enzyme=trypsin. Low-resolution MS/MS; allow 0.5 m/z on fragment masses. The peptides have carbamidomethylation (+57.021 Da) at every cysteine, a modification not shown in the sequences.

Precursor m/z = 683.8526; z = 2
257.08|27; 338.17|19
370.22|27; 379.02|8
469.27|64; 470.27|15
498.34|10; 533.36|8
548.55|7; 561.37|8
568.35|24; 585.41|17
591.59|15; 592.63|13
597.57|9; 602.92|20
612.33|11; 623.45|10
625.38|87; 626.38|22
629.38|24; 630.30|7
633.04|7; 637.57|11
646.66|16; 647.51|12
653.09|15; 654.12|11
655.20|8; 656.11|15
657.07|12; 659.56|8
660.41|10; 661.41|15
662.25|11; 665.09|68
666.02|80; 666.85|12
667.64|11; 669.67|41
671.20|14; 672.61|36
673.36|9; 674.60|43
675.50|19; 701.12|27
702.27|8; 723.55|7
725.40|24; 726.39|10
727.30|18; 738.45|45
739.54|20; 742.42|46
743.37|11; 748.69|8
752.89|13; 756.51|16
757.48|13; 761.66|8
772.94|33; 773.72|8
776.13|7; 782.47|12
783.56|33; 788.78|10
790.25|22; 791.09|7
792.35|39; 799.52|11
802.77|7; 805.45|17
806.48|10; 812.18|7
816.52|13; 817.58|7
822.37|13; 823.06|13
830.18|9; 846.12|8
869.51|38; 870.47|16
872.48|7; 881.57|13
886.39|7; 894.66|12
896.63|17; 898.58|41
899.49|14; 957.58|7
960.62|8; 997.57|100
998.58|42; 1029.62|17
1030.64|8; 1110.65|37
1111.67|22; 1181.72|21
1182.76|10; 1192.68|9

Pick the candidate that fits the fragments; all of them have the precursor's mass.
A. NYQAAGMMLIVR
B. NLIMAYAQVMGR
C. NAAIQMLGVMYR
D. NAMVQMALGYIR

C, sequence NAAIQMLGVMYR.

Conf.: 99%
Peak assignments: 257.08 is b3, 338.17 is y2, 370.22 is b4, 469.27 is y3, 470.27 is y3 13C, 498.34 is b5, 568.35 is y4, 591.59 is y10^2, 612.33 is b6-17, 625.38 is y5, 626.38 is y5 13C, 629.38 is b6, 630.30 is b6 13C, 674.60 is precursor-18^2, 725.40 is b7-17, 726.39 is b7-17 13C, 738.45 is y6, 739.54 is y6 13C, 742.42 is b7, 743.37 is b7 13C, 782.47 is b8-17, 799.52 is b8, 869.51 is y7, 870.47 is y7 13C, 898.58 is b9, 899.49 is b9 13C, 997.57 is y8, 998.58 is y8 13C, 1029.62 is b10, 1030.64 is b10 13C, 1110.65 is y9, 1111.67 is y9 13C, 1181.72 is y10, 1182.76 is y10 13C, 1192.68 is b11